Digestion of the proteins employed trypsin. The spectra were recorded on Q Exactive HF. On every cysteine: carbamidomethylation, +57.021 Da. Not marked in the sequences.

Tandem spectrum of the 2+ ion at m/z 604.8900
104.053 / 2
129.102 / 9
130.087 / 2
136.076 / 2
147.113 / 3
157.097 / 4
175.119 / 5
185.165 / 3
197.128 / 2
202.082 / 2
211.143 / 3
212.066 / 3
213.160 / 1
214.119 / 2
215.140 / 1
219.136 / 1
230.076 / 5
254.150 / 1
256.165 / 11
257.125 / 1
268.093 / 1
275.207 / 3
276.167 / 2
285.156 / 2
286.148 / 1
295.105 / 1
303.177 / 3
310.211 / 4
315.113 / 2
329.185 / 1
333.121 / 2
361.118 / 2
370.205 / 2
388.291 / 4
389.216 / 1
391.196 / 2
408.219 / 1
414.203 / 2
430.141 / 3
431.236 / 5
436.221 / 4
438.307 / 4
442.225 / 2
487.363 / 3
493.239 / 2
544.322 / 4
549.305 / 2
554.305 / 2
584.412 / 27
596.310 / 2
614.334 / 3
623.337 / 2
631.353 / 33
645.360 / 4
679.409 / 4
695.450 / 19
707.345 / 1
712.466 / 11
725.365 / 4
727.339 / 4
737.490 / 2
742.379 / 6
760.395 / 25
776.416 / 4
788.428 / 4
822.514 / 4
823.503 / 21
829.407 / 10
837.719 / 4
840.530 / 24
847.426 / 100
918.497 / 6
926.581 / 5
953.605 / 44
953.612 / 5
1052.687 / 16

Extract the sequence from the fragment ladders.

The precursor appears at m/z 604.8900 with charge 2+; its neutral mass is 1207.765 Da.

The y-ion series, read from the C-terminus, with a start of 19.018 (water plus a proton):
y1 147.113: +128.095 = K
y2 275.207: +128.094 = K
y3 388.291: +113.084 = L/I
y4 487.363: +99.072 = V
y5 584.412: +97.049 = P
y6 712.466: +128.054 = Q
y7 840.530: +128.064 = Q
y8 953.612: +113.082 = L/I
y9 1052.687: +99.075 = V
MH+ exceeds the last y ion by 156.09, corresponding to a gap that could be R, or G + V

Starting from a proton (1.007), the b series reads from the N-terminus:
b 157.097: +156.090 = a gap that could be R, or G + V
b 256.165: +99.068 = V

From these steps alone: <gap 156.090>VLQQPVLKK. Read L as L or I.

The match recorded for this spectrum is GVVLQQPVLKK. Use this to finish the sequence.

156.090: GV, 156.090 by calculation
Its calculated mass is 1207.765 Da, and the precursor gives 1207.765.

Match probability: 99%
Interpreted peaks: 584.412 -> y5 | 840.530 -> y7 | 823.503 -> y7-NH3 | 695.450 -> y6-NH3 | 1052.687 -> y9 | 256.165 -> b3 | 712.466 -> y6 | 129.102 -> a2 | 953.612 -> y8 | 157.097 -> b2 | 388.291 -> y3 | 438.307 -> internal-PVLK | 310.211 -> internal-PVL | 147.113 -> y1 | 275.207 -> y2 | 487.363 -> y4 | 370.205 -> internal-LQQ | 130.087 -> y1-NH3